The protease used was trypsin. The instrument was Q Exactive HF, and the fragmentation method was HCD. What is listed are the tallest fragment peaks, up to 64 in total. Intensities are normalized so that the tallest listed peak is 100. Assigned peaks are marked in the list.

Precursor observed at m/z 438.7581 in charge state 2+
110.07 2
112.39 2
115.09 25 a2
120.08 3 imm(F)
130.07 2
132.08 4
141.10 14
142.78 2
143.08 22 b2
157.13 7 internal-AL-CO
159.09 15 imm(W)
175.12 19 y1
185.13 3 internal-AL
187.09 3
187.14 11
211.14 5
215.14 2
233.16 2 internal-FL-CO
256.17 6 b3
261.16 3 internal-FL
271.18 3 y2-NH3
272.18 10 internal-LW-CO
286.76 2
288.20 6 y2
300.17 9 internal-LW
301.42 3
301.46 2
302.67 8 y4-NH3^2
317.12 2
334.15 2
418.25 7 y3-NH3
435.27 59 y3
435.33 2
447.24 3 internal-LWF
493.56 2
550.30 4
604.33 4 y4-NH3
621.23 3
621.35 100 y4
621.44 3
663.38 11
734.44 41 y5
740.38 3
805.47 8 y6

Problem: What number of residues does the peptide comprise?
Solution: Number of residues: 7.

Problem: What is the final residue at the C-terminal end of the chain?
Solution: That is arginine (R).

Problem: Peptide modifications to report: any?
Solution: No, none to report.

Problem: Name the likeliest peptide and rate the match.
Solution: AALWFLR
Estimated confidence: very high

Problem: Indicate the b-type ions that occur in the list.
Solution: b2 and b3.

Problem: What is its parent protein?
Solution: UDP-glucuronosyltransferase (ugt1a2, F1QM88), residues 244 to 250.